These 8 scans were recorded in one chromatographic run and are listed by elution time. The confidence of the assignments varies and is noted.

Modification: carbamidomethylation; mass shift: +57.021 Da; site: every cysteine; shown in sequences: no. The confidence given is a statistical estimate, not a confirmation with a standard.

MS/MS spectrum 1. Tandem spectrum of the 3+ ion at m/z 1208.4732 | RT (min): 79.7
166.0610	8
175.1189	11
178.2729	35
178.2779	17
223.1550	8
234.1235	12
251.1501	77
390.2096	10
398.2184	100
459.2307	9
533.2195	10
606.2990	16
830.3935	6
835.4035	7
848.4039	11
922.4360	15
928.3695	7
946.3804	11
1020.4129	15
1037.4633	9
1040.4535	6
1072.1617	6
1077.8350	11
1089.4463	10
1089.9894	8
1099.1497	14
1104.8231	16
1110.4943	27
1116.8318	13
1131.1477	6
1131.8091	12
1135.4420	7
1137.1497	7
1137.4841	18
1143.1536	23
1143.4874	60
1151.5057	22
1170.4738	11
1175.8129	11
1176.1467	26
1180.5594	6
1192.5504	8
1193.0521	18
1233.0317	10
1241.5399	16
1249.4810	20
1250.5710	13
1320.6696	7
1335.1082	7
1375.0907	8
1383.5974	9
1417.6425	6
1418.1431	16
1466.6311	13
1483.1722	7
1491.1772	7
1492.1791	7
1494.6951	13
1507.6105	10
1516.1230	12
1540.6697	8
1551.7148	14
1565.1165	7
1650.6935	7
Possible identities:
1) LHFPSS[Phospho]S[Phospho]QPHVS[Phospho]NSQTGPFVNDSTQFS[Phospho]SQR - very low, 35%
2) LHFPS[Phospho]S[Phospho]SQPHVS[Phospho]NSQTGPFVNDSTQFS[Phospho]SQR - very low, 25%
3) LHFPS[Phospho]SS[Phospho]QPHVS[Phospho]NSQTGPFVNDSTQFS[Phospho]SQR - very low, 20%
4) LHFPS[Phospho]S[Phospho]SQPHVSNS[Phospho]QTGPFVNDSTQFS[Phospho]SQR - very low, 10%
The peaks do not settle the modification site.
Peak labels, assuming the first:
ion	m/z
y_1+	175.1189
a_2+	223.1550
b_2+	251.1501
y_3+	390.2096
b_3+	398.2184
y_4-H3PO4+	459.2307
y_5-H3PO4+	606.2990
y_7-H3PO4+	835.4035
y_8-H3PO4+	922.4360
b_8-H3PO4+	946.3804
y_8+	1020.4129
y_9-H3PO4+	1037.4633
b_19-H3PO4++	1089.4463
y_9+	1135.4420
y_10-H3PO4+	1151.5057
precursor-H3PO4+++	1175.8129
precursor-H3PO4+++ isotope	1176.1467
y_22-H3PO4++	1241.5399
y_10+	1249.4810
y_11-H3PO4+	1250.5710
y_13-H3PO4+	1494.6951
y_14-H3PO4+	1551.7148

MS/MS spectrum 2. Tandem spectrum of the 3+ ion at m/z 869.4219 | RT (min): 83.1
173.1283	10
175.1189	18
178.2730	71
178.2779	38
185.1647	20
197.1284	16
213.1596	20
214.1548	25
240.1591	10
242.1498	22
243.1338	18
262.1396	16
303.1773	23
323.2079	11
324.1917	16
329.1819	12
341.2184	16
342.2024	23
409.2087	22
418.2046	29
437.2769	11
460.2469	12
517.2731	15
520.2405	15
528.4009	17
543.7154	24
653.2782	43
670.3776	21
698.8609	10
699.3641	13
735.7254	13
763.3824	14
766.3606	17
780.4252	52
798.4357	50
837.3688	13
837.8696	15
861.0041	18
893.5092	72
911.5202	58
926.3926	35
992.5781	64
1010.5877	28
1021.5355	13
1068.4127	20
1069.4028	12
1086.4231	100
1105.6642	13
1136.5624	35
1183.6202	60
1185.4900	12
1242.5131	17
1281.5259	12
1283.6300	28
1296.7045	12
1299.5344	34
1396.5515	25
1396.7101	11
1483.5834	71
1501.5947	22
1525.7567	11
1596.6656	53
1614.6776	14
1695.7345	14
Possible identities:
1) QLVLESGALVLSD[Dehydrated]GGVCCIDEFDK - medium, 80%
2) QLVLESGALVLS[Dehydrated]DGGVCCIDEFDK - very low, 5%
The peaks do not settle the modification site.
Peak labels, assuming the first:
ion	m/z
internal LV-CO	185.1647
internal LV	213.1596
a_2+	214.1548
b_2+	242.1498
internal LE	243.1338
y_2+	262.1396
b_3-H2O+	323.2079
b_3-NH3+	324.1917
internal SGAL	329.1819
b_3+	341.2184
internal VLE	342.2024
y_3+	409.2087
b_4-NH3+	437.2769
y_4-H2O+	520.2405
y_8++	543.7154
y_5+	653.2782
b_6+	670.3776
y_6+	766.3606
b_8-H2O+	780.4252
b_8+	798.4357
b_9-H2O+	893.5092
b_9+	911.5202
y_7+	926.3926
b_10-H2O+	992.5781
b_10+	1010.5877
y_8-H2O+	1068.4127
y_8-NH3+	1069.4028
y_8+	1086.4231
b_11-H2O+	1105.6642
y_9+	1185.4900
y_10+	1242.5131
y_11-H2O+	1281.5259
y_11+	1299.5344
y_12+	1396.5515
y_13+	1483.5834
y_14+	1596.6656
y_15+	1695.7345

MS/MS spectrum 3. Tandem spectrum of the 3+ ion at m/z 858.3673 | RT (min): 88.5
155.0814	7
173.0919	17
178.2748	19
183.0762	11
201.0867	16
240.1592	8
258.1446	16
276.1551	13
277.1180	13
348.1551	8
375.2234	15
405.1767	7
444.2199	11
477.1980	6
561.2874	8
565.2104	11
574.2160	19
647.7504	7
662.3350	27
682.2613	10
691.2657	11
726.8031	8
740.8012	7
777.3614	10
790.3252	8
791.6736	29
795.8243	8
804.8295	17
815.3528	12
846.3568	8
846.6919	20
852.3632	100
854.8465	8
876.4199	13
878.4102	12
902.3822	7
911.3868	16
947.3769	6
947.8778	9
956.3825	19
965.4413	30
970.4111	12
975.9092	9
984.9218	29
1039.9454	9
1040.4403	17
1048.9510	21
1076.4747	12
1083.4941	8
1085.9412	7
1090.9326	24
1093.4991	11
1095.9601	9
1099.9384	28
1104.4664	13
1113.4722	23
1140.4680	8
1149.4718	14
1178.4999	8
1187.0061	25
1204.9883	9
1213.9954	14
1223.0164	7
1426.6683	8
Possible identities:
1) EAFEQFLEDFSVQSTDTGEVEK, carrying a calcium ion in place of two protons (+37.947 Da) at an undetermined site - fairly high, 90%
Peak labels:
ion	m/z
a_2+	173.0919
b_2-H2O+	183.0762
b_2+	201.0867
y_2-H2O+	258.1446
y_2+	276.1551
internal FE	277.1180
b_3+	348.1551
y_3+	375.2234
internal FEQ	405.1767
b_4+	477.1980
y_5+	561.2874
y_6+	662.3350
y_7+	777.3614
y_20+++	791.6736
y_21+++	815.3528
precursor-H2O+++	852.3632
y_15++	854.8465
y_8+	878.4102
y_16-H2O++	902.3822
y_16++	911.3868
y_9+	965.4413
y_17-H2O++	975.9092
y_17++	984.9218
y_18-H2O++	1039.9454
y_18-NH3++	1040.4403
y_18++	1048.9510
y_10-NH3+	1076.4747
y_10+	1093.4991
y_19-H2O++	1104.4664
y_19++	1113.4722
y_20-NH3++	1178.4999
y_20++	1187.0061
y_13+	1426.6683

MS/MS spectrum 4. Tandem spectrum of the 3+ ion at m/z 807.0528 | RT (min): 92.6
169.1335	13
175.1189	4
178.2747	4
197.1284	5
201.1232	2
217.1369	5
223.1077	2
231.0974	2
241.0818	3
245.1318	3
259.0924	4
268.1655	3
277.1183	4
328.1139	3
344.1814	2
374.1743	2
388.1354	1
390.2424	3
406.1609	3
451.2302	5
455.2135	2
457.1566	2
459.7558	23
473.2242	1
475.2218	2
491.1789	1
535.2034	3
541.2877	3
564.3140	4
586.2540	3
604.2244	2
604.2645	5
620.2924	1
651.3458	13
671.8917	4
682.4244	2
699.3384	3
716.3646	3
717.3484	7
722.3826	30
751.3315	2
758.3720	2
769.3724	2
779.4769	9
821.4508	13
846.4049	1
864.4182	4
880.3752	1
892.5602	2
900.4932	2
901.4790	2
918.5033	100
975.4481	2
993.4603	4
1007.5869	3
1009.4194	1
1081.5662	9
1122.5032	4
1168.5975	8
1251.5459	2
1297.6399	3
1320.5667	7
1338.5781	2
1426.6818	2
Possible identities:
1) LMQ[Deamidated]TEIFEEESYPVASLFER - high, 99%
Chemical formula: C109H163N23O37S | Calculated monoisotopic mass: 2418.1301 Da | Precursor mass error: +2.7 ppm | Matched intensity: 87%
Peak labels:
ion	m/z
internal PV-CO	169.1335
y_1+	175.1189
internal PV	197.1284
internal SL	201.1232
a_2+	217.1369
internal Q[Deamidated]T	231.0974
internal EE-H2O	241.0818
b_2+	245.1318
internal EE	259.0924
internal PVA	268.1655
internal FE	277.1183
internal TEI	344.1814
b_3+	374.1743
internal EEE	388.1354
internal FEE	406.1609
y_3+	451.2302
y_8++	459.7558
internal Q[Deamidated]TEI	473.2242
b_4+	475.2218
internal MQ[Deamidated]TE	491.1789
internal FEEE	535.2034
y_9++	541.2877
y_4+	564.3140
b_5-H2O+	586.2540
b_5+	604.2645
y_5+	651.3458
b_6-H2O+	699.3384
b_6+	717.3484
y_6+	722.3826
y_7+	821.4508
b_7-H2O+	846.4049
b_7+	864.4182
y_8-H2O+	900.4932
y_8-NH3+	901.4790
y_8+	918.5033
b_8-H2O+	975.4481
b_8+	993.4603
y_9+	1081.5662
b_9+	1122.5032
y_10+	1168.5975
b_10+	1251.5459
y_11+	1297.6399
b_11-H2O+	1320.5667
b_11+	1338.5781
y_12+	1426.6818

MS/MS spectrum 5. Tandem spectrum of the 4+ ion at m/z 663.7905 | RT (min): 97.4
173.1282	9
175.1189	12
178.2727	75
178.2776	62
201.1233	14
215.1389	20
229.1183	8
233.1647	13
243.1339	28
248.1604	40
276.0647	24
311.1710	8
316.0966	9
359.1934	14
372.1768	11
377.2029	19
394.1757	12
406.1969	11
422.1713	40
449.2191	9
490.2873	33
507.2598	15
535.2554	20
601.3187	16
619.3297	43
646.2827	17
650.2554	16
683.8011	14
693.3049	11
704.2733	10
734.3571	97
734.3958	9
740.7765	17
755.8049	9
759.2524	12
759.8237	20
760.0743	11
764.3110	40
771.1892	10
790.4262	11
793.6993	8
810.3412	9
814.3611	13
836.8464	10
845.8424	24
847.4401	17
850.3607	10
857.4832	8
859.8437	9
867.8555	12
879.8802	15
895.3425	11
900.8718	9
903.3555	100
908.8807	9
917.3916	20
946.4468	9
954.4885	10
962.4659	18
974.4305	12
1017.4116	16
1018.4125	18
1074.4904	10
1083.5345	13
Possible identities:
1) DCMVSLIVDNNLDYDLDEIETK and a calcium ion in place of two protons (+37.947 Da), position not fixed by the fragments - low, 40%
Peak labels:
ion	m/z
y_2+	248.1604
b_2+	276.0647
y_3-H2O+	359.1934
internal EIE	372.1768
y_3+	377.2029
y_4+	490.2873
y_5-H2O+	601.3187
y_5+	619.3297
y_6+	734.3571
y_7+	847.4401
y_14++	867.8555
y_15-NH3++	908.8807
y_15++	917.3916
y_8+	962.4659

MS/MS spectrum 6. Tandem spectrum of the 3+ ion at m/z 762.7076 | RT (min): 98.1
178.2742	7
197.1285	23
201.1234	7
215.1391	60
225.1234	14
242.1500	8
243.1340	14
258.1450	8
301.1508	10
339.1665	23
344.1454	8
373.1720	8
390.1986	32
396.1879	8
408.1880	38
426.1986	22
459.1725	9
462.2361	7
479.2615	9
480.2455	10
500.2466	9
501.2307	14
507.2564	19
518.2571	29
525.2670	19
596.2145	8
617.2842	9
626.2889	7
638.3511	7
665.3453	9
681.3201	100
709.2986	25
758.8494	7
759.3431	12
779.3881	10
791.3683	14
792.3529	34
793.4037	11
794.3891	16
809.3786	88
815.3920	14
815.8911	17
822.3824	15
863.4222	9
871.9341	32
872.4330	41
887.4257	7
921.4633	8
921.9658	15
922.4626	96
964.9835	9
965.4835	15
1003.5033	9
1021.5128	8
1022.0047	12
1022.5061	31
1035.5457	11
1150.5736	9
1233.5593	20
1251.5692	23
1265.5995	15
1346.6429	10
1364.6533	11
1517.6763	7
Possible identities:
1) ELNSVIIDLDDILQYQNEK with an aluminium ion in place of three protons (+23.958 Da); the site is not settled - fairly high, 90%
Peak labels:
ion	m/z
a_2+	215.1391
b_2-H2O+	225.1234
internal LQ	242.1500
b_2+	243.1340
y_2-H2O+	258.1450
internal NSV	301.1508
b_3-H2O+	339.1665
internal LDD	344.1454
y_3-NH3+	373.1720
y_3+	390.1986
y_6-H2O++	396.1879
b_4-H2O+	426.1986
y_4-H2O+	500.2466
y_4-NH3+	501.2307
y_4+	518.2571
b_5-H2O+	525.2670
b_6-H2O+	638.3511
y_5+	681.3201
y_12++	759.3431
y_6-H2O+	791.3683
y_6-NH3+	792.3529
y_6+	809.3786
y_14-H2O++	863.4222
y_14++	872.4330
y_15++	921.9658
y_7+	922.4626
y_16++	965.4835
b_9-H2O+	1003.5033
b_9+	1021.5128
y_17++	1022.5061
y_8+	1035.5457
y_9+	1150.5736
b_11-H2O+	1233.5593
b_11+	1251.5692
y_10+	1265.5995
b_12-H2O+	1346.6429
b_12+	1364.6533
y_12+	1517.6763

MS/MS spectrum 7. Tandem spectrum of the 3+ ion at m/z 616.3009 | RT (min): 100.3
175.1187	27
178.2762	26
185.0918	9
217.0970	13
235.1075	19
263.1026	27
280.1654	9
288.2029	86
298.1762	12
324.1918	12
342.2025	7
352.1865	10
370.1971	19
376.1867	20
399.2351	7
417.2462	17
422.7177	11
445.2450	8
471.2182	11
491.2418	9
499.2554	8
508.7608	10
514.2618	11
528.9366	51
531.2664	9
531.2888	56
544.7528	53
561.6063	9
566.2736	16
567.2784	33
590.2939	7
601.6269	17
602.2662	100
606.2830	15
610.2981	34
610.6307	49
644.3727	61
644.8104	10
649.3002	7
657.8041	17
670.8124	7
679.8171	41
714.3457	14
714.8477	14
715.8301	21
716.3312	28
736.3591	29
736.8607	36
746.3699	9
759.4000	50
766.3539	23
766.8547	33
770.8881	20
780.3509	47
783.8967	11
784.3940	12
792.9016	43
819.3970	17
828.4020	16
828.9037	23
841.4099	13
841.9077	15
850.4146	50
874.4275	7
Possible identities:
1) FDLLFVVTDDINEIR, carrying a calcium ion in place of two protons (+37.947 Da) at an undetermined site - fairly high, 90%
Peak labels:
ion	m/z
y_1+	175.1187
a_2+	235.1075
b_2+	263.1026
y_2+	288.2029
internal DLL	342.2025
b_3+	376.1867
y_3-H2O+	399.2351
y_3+	417.2462
y_12+++	491.2418
y_4-NH3+	514.2618
y_13+++	528.9366
y_4+	531.2888
y_14+++	567.2784
y_10++	606.2830
precursor-H2O+++	610.2981
precursor-NH3+++	610.6307
y_5+	644.3727
y_11-H2O++	670.8124
y_11++	679.8171
y_12++	736.3591
y_12++ isotope	736.8607
y_6+	759.4000
y_13-H2O++	783.8967
y_13-NH3++	784.3940
y_13++	792.9016
y_14-H2O++	841.4099
y_14-NH3++	841.9077
y_14++	850.4146

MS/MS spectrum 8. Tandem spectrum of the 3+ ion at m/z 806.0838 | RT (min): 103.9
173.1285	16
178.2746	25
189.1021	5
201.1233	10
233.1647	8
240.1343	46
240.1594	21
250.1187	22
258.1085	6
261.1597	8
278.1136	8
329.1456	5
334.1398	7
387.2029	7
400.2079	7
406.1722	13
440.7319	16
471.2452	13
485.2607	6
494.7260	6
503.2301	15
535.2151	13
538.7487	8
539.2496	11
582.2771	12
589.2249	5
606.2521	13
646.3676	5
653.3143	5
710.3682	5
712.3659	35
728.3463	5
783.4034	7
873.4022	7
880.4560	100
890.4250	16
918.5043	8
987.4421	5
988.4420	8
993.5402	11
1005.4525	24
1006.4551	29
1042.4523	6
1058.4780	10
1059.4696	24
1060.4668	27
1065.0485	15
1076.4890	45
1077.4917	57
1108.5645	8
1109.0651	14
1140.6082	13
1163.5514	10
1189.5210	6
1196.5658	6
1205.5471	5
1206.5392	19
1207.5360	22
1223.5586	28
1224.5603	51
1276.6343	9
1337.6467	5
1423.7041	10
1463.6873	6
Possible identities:
1) SLSPGDIVDVTGIFLPAPYTGFK + a sodium ion in place of a proton (+21.982 Da) (site open) - low, 40%
Peak labels:
ion	m/z
a_2+	173.1285
b_2+	201.1233
y_8++	440.7319
b_6-H2O+	539.2496
y_20+++	710.3682
y_6+	712.3659
y_7+	783.4034
y_8+	880.4560
y_9+	993.5402
y_20++	1065.0485
y_21++	1108.5645
y_21++ isotope	1109.0651
y_10+	1140.6082
b_12+	1163.5514
b_13+	1276.6343
b_14+	1423.7041

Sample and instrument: This one is from Saccharomyces cerevisiae. Sample conditions: run type: fraction series; material: purified MCM2-7 double hexamer-Sld3/Sld7 protein complex; treatment: BS3 crosslinking; dose: 5 mM BS3; extract: tryptic peptides, size exclusion enriched crosslinked peptides; fraction: SEC fraction 8. The peptides result from digestion with trypsin. The measurements were made on Orbitrap Fusion Lumos.